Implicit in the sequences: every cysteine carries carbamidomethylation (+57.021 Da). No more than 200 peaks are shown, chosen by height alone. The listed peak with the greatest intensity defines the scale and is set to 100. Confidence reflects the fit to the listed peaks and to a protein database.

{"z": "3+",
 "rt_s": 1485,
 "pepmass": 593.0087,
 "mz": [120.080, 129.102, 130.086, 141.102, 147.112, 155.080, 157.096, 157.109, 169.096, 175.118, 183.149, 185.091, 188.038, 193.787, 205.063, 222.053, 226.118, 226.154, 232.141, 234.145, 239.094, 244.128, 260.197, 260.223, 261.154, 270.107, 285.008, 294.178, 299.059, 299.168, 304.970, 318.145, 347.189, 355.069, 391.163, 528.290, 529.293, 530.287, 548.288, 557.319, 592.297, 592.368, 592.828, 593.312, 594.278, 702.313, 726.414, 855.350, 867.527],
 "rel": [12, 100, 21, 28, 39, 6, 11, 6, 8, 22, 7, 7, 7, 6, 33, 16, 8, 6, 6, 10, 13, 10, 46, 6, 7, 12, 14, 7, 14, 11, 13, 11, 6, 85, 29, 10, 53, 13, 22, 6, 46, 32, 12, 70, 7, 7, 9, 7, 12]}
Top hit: KKGVEPSPSPIKPGDIK - probable
PTMs: none
Theoretical neutral mass: 1776.0145 Da
Matched intensity: 31%
Bonds covered: 6 of 16
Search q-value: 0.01
Protein match: Ubiquitin recognition factor in ER-associated degradation protein 1 (Ufd1, P70362)
Residues: 239-255
Stretches of unproven order: G3-S7, P8-S9, P10-K12, P13-D15
Assigned peaks: b2++ = 129.102; y1-NH3 = 130.086; y1 = 147.112; y2 = 260.197; internal-PGD = 270.107; y5 = 529.293; b7 = 726.414; y8 = 867.527

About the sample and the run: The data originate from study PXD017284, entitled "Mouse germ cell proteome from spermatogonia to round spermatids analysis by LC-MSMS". The origin of the sample is Mus musculus. Sample conditions: material: male germ cells; fraction: fraction 5. Protease used: trypsin. Recorded with HCD fragmentation (instrument: Q Exactive HF).